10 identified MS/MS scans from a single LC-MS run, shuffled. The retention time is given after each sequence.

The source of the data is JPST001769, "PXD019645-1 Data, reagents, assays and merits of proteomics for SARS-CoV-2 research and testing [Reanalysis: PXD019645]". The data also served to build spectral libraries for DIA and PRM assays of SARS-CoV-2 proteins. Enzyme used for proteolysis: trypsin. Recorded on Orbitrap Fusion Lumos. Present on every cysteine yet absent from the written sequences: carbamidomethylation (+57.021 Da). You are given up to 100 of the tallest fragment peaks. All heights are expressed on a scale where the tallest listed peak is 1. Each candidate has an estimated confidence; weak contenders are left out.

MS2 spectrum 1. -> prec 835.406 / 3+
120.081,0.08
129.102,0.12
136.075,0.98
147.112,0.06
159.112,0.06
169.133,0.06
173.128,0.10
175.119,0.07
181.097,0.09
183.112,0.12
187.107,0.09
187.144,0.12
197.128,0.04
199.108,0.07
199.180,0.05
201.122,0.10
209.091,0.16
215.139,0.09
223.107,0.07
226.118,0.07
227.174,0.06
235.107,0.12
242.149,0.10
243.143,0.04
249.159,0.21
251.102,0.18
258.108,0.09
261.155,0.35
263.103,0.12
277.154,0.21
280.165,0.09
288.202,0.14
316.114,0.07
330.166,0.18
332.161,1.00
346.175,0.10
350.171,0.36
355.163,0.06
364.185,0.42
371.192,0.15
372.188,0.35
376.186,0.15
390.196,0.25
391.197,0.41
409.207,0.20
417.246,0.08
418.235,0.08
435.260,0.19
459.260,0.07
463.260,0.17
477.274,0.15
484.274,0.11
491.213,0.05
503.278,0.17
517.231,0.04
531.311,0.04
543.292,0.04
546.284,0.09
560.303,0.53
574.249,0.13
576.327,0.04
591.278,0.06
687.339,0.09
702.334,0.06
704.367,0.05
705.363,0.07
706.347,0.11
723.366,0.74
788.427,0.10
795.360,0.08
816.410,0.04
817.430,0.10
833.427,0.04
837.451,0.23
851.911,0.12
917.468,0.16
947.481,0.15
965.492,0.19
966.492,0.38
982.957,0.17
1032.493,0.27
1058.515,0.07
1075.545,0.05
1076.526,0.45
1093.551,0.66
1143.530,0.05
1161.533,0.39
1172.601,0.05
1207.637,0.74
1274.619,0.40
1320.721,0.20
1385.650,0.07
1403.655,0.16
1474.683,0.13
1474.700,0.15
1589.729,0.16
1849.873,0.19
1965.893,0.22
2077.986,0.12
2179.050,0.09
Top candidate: EPVTLDFLDAELEDENKEEIR, 0.99
Fragment ions: y1 175.12; y2 288.20; y3 417.25; y4 546.28; y6 788.43; y7 917.47; y8 1032.49; y9 1161.53; y10 1274.62; y11 1403.66; y11++ 702.33; y12 1474.70; y13 1589.73; y13++ 795.36; y14++ 851.91; y15 1849.87; y16++ 982.96; y17 2077.99; y18 2179.05; y9-H2O 1143.53; y11-H2O 1385.65; b2-H2O 209.09; b4-H2O 409.21; a2 199.11; internal DAE 316.11; internal TLD 330.17; internal ENK 372.19; internal LDF 376.19; internal DFLD 491.21; F immonium 120.08
Elution time: 14.4 minutes

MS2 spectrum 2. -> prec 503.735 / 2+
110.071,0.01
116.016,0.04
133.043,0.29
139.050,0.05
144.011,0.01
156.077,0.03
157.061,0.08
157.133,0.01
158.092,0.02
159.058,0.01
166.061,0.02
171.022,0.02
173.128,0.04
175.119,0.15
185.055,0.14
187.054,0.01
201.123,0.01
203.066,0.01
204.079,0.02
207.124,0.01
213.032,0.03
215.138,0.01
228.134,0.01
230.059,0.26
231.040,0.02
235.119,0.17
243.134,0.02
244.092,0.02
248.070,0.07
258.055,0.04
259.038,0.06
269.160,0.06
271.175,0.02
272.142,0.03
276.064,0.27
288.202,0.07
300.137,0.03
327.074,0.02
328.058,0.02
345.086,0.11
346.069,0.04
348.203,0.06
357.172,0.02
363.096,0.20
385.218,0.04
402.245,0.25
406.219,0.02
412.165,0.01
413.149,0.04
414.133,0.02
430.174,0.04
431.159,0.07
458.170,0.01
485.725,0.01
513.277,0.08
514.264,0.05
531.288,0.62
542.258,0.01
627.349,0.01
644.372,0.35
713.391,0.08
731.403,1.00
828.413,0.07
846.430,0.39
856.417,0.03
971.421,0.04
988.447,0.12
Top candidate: CDSLENLR, 0.99
Fragment ions: y1 175.12; y2 288.20; y3 402.25; y4 531.29; y5 644.37; y6 731.40; y7 846.43; b2 276.06; b3 363.10; y1-NH3 158.09; y2-NH3 271.18; y3-NH3 385.22; y4-H2O 513.28; y4-NH3 514.26; y5-NH3 627.35; y6-H2O 713.39; y7-H2O 828.41; b2-H2O 258.06; b3-H2O 345.09; b4-H2O 458.17; a1 133.04; a2 248.07; internal SL-CO 173.13; internal DS-H2O 185.06; internal SL 201.12; internal DS 203.07; internal LE-CO 215.14; internal NL 228.13; internal LE 243.13; internal EN 244.09
Elution time: 6.5 minutes

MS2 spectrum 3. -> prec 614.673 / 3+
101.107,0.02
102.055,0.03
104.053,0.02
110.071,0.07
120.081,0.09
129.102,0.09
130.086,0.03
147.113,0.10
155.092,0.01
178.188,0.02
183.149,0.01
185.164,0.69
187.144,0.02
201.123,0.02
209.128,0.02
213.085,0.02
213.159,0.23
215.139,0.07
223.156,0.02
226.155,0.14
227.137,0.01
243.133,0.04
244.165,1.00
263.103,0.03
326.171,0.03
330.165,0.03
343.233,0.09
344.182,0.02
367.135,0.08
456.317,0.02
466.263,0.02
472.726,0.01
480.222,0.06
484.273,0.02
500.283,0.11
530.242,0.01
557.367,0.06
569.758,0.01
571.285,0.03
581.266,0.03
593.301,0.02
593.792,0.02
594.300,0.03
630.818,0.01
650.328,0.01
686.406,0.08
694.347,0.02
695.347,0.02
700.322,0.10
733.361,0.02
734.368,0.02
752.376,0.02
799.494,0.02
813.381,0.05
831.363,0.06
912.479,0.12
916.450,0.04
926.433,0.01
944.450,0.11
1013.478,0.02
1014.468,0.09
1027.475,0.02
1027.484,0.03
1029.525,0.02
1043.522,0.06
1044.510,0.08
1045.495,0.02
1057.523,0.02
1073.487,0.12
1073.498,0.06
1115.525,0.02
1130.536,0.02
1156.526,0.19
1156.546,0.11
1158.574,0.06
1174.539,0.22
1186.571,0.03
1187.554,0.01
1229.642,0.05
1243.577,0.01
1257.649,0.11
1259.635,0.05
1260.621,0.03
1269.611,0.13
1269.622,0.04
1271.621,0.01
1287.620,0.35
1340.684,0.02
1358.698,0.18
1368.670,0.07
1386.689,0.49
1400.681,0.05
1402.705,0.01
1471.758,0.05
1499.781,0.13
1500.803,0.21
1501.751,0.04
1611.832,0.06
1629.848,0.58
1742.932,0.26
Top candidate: VLEGLREDMLETLVPK, 0.99
Fragment ions: y1 147.11; y2 244.17; y3 343.23; y4 456.32; y5 557.37; y6 686.41; y7 799.49; y13 1500.80; y14 1629.85; y15 1742.93; b2 213.16; b8 912.48; b9 1043.52; b12 1386.69; b13 1499.78; y1-H2O 129.10; y1-NH3 130.09; y2-H2O 226.16; y2-NH3 227.14; y14-H2O 1611.83; b12-H2O 1368.67; a2 185.16; a12 1358.70; internal TL-CO 187.14; internal TL 215.14; internal LE 243.13; internal LET-H2O 326.17; internal LET 344.18; K immonium 101.11; E immonium 102.06; M immonium 104.05
Elution time: 14.2 minutes

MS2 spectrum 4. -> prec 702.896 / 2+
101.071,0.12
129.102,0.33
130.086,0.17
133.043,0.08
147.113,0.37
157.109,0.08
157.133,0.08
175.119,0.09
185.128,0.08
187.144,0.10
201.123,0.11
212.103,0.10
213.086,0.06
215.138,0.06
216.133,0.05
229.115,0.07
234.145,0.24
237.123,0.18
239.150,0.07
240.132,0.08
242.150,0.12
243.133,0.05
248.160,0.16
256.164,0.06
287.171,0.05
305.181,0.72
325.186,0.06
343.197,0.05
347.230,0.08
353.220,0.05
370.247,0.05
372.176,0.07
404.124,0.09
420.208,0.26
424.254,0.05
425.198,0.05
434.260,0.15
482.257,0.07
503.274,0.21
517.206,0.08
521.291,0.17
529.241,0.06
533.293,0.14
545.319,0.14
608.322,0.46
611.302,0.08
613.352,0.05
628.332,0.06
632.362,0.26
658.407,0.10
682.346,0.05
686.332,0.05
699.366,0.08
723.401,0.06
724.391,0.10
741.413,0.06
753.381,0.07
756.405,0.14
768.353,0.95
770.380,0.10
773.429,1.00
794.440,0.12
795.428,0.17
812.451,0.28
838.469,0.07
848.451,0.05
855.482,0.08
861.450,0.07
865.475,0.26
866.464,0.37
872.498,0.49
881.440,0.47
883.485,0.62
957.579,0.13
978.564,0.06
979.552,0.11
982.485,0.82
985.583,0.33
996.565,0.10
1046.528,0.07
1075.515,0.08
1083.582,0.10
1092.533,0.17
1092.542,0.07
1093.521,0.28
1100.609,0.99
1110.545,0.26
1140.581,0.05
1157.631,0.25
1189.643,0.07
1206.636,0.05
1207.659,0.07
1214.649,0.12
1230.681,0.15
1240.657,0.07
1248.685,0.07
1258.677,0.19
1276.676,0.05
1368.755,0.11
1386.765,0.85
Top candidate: RQLFLDVLDGTK, 0.99
Fragment ions: y1 147.11; y2 248.16; y3 305.18; y4 420.21; y5 533.29; y6 632.36; y11 1248.69; b4 545.32; b5 658.41; b6 773.43; b7 872.50; b8 985.58; b9 1100.61; b10 1157.63; b11 1258.68; y1-H2O 129.10; y1-NH3 130.09; y3-H2O 287.17; y11-H2O 1230.68; b6-NH3 756.41; b9-NH3 1083.58; b11-H2O 1240.66; Q immonium 101.07
Elution time: 11.7 minutes

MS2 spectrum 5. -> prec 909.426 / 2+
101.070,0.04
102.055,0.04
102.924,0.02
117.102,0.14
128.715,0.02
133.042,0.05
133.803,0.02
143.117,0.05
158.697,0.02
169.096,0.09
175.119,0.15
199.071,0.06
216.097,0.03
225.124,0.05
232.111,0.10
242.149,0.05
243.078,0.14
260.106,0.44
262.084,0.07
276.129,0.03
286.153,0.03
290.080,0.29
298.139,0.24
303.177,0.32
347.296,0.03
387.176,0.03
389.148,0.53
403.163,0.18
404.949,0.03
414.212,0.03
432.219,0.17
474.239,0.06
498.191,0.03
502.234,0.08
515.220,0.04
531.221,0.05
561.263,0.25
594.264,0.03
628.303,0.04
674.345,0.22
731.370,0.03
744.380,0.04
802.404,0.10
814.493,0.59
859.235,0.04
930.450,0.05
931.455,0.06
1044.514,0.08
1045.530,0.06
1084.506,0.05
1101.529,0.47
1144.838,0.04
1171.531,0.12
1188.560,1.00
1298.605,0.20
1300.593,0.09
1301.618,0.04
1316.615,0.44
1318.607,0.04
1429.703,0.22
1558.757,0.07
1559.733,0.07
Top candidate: VCELQSGNQQLEEQR, 0.99
Fragment ions: y1 175.12; y2 303.18; y3 432.22; y4 561.26; y5 674.35; y6 802.40; y8 1044.51; y9 1101.53; y10 1188.56; y11 1316.62; y12 1429.70; y13 1558.76; b2 260.11; b3 389.15; b4 502.23; y2-NH3 286.15; y3-H2O 414.21; y9-NH3 1084.51; y10-NH3 1171.53; y11-H2O 1298.61; a2 232.11; a4 474.24; internal QS 216.10; internal LQ 242.15; internal CE-CO 262.08; internal CE 290.08; internal CEL 403.16; internal CELQ 531.22; Q immonium 101.07; E immonium 102.06; C(cam) immonium 133.04
Elution time: 6.3 minutes

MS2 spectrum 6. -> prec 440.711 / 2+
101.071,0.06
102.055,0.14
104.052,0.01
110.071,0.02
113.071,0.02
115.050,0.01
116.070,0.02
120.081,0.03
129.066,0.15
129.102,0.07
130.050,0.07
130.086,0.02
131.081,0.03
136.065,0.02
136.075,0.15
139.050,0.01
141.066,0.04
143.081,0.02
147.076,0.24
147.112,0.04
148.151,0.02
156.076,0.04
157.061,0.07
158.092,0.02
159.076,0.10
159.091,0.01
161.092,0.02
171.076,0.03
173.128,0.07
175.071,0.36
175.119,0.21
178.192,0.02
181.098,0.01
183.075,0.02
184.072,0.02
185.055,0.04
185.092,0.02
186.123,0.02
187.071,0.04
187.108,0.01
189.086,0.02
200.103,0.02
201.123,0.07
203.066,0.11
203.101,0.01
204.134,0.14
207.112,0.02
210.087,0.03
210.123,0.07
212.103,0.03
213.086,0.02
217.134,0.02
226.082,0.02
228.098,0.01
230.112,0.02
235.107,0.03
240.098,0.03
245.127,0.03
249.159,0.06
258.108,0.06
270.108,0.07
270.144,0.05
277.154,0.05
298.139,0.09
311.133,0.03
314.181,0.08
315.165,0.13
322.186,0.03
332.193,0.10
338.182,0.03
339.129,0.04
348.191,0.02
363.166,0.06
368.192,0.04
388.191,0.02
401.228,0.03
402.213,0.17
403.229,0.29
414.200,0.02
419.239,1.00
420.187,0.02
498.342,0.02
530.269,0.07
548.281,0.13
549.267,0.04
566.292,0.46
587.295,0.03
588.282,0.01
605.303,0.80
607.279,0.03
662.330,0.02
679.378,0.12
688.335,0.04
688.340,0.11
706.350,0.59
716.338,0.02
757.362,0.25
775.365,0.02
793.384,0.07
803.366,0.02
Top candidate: SSTGEPFR, 0.99
Fragment ions: y1 175.12; y2 322.19; y3 419.24; y4 548.28; y5 605.30; y6 706.35; y7 793.38; b2 175.07; y1-NH3 158.09; y3-H2O 401.23; y3-NH3 402.21; y4-H2O 530.27; y5-H2O 587.30; y5-NH3 588.28; y6-H2O 688.34; y7-H2O 775.37; y7-H2O++ 388.19; b2-H2O 157.06; b3-H2O 258.11; a2 147.08; internal TG-CO 131.08; internal TG-H2O 141.07; internal TG 159.08; internal ST-CO 161.09; internal ST-H2O 171.08; internal GE 187.07; internal ST 189.09; internal PF-CO 217.13; internal PF 245.13; E immonium 102.06; F immonium 120.08
Elution time: 4.4 minutes

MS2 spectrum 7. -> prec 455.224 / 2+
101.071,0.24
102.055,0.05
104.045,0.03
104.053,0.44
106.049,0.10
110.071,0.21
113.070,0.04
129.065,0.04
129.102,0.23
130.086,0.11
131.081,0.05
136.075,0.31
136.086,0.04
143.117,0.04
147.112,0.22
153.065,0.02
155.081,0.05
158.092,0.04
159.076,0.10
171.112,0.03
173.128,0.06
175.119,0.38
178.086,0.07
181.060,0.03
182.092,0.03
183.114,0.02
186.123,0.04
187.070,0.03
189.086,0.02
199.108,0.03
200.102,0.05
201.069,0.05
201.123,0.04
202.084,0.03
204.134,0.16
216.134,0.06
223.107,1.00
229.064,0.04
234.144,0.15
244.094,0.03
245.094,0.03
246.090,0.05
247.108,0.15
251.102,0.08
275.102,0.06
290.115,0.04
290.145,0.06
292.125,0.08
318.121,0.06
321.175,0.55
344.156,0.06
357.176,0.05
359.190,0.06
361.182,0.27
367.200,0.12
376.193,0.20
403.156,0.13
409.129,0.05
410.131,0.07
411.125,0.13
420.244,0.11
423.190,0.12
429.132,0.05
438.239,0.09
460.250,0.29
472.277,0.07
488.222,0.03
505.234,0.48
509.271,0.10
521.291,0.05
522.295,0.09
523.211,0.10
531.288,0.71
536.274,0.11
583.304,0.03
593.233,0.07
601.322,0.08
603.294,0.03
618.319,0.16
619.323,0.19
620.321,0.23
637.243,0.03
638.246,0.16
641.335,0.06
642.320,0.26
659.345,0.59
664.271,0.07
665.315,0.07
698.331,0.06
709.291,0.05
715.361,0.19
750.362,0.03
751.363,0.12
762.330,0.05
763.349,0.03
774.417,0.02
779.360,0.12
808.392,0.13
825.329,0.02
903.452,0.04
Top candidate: SYQAVADR, 0.99
Fragment ions: y1 175.12; y2 290.15; y3 361.18; y4 460.25; y5 531.29; y6 659.35; b2 251.10; y1-NH3 158.09; y3-NH3 344.16; y6-H2O 641.34; y6-NH3 642.32; y6-H2O++ 321.18; a2 223.11; internal AVAD 357.18; Q immonium 101.07; Y immonium 136.08
Elution time: 3.7 minutes

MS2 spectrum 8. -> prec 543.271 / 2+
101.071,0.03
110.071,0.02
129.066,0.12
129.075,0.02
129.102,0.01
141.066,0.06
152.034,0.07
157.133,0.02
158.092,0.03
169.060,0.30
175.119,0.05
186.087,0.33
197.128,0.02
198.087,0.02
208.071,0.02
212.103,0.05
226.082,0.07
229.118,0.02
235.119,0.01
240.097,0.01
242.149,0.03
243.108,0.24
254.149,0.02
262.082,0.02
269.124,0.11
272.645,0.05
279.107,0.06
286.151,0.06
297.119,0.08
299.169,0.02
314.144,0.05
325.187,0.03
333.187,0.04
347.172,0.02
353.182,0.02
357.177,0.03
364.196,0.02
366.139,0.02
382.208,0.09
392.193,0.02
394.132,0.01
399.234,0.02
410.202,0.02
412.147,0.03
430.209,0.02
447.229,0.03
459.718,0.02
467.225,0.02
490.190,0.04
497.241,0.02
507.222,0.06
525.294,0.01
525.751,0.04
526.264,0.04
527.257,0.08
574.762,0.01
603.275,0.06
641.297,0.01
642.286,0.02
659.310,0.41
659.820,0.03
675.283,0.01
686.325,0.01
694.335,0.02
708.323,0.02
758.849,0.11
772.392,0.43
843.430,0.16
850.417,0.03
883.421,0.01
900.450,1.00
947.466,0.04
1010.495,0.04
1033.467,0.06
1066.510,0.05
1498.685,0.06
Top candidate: GQGALDPNGTR, 0.99
Fragment ions: y1 175.12; y3 333.19; y4 447.23; y5++ 272.65; y6 659.31; y7 772.39; y8 843.43; y9 900.45; b2 186.09; b3 243.11; b4 314.14; y5-NH3 527.26; y6-H2O 641.30; y6-NH3 642.29; y9-NH3 883.42; y10-H2O 1010.50; b2-NH3 169.06; b3-NH3 226.08; b4-NH3 297.12; b5-NH3 410.20; a2 158.09; a4 286.15; internal GA 129.07; internal PN 212.10; internal LD 229.12; internal GAL 242.15; internal PNG 269.12; internal GALD 357.18; Q immonium 101.07
Elution time: 4.0 minutes

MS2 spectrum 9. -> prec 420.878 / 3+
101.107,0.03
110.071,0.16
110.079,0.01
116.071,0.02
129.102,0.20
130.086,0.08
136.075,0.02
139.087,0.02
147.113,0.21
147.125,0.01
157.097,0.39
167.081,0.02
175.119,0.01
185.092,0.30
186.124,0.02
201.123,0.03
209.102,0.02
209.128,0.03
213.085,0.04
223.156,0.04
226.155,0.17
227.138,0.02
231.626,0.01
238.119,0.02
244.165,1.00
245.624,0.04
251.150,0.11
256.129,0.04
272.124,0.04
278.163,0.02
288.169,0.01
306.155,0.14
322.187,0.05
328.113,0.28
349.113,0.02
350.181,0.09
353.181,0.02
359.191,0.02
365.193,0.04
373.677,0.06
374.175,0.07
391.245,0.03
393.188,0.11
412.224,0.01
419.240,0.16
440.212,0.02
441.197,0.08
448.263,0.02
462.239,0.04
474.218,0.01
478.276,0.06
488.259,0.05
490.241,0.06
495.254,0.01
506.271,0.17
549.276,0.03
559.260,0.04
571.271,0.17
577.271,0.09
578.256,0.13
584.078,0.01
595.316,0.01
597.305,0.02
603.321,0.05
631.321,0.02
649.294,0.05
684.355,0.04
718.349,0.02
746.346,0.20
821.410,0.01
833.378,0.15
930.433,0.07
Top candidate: SPSPAHLPDDPK, 0.99
Fragment ions: y1 147.11; y2 244.17; y3 359.19; y4 474.22; y5 571.27; y6 684.36; y7 821.41; y9++ 495.25; b2 185.09; b3 272.12; b5 440.21; b6 577.27; y1-H2O 129.10; y1-NH3 130.09; y2-H2O 226.16; y2-NH3 227.14; b2-H2O 167.08; b6-H2O 559.26; a2 157.10; a6 549.28; internal AH 209.10; internal PD 213.09; internal HL-CO 223.16; internal SPA-H2O 238.12; internal HL 251.15; internal SPA 256.13; internal PAH 306.16; internal AHL 322.19; internal PDD 328.11; internal PSPA 353.18; internal SPAH 393.19; internal PAHL 419.24; internal LPDD 441.20; internal PSPAH 490.24; internal PSPAHL 603.32; internal PAHLPD 631.32; K immonium 101.11; H immonium 110.07
Elution time: 4.8 minutes

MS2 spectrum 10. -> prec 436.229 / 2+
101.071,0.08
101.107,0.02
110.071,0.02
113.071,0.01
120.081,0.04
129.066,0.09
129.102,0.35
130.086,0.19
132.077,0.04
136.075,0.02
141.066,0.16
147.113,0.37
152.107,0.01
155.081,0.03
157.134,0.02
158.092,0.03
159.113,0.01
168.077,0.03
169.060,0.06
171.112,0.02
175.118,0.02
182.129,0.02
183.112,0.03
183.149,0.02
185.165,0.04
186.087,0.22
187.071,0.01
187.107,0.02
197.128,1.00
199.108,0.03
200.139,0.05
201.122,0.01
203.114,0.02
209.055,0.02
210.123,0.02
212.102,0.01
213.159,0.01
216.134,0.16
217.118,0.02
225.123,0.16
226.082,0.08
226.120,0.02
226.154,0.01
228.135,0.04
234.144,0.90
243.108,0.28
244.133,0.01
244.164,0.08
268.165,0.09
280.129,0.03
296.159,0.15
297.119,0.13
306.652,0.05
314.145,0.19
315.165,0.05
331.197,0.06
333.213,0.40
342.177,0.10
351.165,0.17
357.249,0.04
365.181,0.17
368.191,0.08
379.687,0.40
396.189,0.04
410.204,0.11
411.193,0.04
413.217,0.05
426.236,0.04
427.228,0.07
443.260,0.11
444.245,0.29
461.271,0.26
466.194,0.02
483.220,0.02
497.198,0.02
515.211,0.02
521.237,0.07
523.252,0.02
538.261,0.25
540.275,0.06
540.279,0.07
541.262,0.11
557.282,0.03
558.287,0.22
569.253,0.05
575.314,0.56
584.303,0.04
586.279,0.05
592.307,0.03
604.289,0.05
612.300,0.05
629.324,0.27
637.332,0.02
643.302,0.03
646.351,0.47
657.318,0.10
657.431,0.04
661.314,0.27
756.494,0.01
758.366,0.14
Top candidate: IPGGTDSPK, 0.99
Fragment ions: y1 147.11; y2 244.16; y3 331.20; y6 604.29; y7 661.31; y8 758.37; y8++ 379.69; b3 268.17; b5 426.24; b6 541.26; y1-H2O 129.10; y1-NH3 130.09; y2-H2O 226.15; y6-H2O 586.28; y7-H2O 643.30; b6-H2O 523.25; a2 183.15; precursor-H2O++ 427.23; K immonium 101.11
Elution time: 3.3 minutes